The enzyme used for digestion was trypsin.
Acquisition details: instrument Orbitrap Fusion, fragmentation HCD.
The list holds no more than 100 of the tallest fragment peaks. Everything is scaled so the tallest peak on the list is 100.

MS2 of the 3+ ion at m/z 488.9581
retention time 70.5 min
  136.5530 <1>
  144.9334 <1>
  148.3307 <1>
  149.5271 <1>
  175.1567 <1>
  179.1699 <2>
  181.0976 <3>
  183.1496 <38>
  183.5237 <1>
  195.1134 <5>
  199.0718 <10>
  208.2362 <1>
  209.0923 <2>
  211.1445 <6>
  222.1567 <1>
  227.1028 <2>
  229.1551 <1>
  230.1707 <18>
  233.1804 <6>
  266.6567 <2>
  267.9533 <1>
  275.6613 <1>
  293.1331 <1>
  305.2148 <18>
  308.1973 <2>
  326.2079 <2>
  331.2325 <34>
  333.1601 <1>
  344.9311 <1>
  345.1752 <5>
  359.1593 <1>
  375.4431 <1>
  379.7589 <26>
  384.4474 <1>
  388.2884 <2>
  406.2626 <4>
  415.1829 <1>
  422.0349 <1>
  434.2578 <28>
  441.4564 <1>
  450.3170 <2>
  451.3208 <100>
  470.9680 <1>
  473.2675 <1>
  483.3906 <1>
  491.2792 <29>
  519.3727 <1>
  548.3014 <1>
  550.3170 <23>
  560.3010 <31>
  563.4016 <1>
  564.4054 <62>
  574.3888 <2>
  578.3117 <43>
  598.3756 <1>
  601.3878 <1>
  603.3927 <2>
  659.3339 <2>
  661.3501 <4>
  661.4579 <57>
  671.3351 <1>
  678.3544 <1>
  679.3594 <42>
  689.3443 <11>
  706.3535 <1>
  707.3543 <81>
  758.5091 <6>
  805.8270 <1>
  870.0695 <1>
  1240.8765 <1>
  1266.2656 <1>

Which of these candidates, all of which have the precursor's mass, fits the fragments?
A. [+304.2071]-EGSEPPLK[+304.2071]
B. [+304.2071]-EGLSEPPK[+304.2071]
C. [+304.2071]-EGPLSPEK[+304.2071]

A. A count of matched b and y ions gives 10 for A, 3 for B and 3 for C.

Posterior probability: 99%
Annotated peaks:
ion	m/z
int. PL-CO	183.15
int. PP	195.11
int. EP-H2O	209.09
int. PL	211.14
int. EP	227.10
cleaved tag	305.21
int. PPL	308.20
y3(2+)	331.23
y4(2+)	379.76
a1	406.26
b1	434.26
y1	451.32
b2-H2O	473.27
b2	491.28
a3	550.32
b3-H2O	560.30
y2	564.41
b3	578.31
y3	661.46
a4	679.36
b4-H2O	689.34
b4	707.35
y4	758.51